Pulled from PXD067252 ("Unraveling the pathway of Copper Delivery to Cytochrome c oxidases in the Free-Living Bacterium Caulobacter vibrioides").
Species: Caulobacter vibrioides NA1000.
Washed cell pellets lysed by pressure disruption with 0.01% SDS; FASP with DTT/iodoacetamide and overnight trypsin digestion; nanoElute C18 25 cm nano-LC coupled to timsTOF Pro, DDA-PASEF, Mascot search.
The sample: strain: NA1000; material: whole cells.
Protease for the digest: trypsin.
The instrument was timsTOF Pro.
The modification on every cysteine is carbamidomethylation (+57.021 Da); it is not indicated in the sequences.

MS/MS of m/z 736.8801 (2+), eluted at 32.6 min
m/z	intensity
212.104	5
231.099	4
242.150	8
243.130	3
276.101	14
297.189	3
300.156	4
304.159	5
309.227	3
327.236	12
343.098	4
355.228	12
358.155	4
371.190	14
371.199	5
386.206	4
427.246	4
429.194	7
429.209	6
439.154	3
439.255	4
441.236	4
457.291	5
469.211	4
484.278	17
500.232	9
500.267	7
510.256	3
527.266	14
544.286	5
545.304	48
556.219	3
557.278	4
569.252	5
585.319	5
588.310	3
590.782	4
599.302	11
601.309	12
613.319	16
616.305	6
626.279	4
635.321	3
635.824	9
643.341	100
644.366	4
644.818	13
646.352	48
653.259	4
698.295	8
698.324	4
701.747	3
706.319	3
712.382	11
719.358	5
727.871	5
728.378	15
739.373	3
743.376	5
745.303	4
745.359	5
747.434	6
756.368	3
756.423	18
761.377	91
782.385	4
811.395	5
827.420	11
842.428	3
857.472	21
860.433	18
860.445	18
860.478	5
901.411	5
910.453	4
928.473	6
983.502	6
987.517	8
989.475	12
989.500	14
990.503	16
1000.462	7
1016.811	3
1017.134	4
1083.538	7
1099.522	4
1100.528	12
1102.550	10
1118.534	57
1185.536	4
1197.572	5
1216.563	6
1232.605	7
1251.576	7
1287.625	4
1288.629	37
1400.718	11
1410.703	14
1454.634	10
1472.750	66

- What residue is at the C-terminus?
  R, arginine.

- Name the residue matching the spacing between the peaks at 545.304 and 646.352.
  Taking the difference yields 101.048, in agreement with threonine (T), residue mass 101.048.

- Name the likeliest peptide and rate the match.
  AIGLEEVDTPATTR
ID confidence: confident

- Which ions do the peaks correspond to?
  242.150 -> b3+, 300.156 -> int GLE, 355.228 -> b4+, 371.190 -> int TPAT, 484.278 -> b5+, 545.304 -> y5+, 613.319 -> b6+, 616.305 -> y11++, 635.824 -> y12-H2O++, 644.818 -> y12++, 646.352 -> y6+, 712.382 -> b7+, 727.871 -> p-H2O++, 728.378 -> p-NH3++, 743.376 -> y7-H2O+, 761.377 -> y7+, 827.420 -> b8+, 842.428 -> y8-H2O+, 860.445 -> y8+, 910.453 -> b9-H2O+, 928.473 -> b9+, 989.500 -> y9+, 990.503 -> y9+ isotope, 1100.528 -> y10-H2O+, 1118.534 -> y10+, 1288.629 -> y12+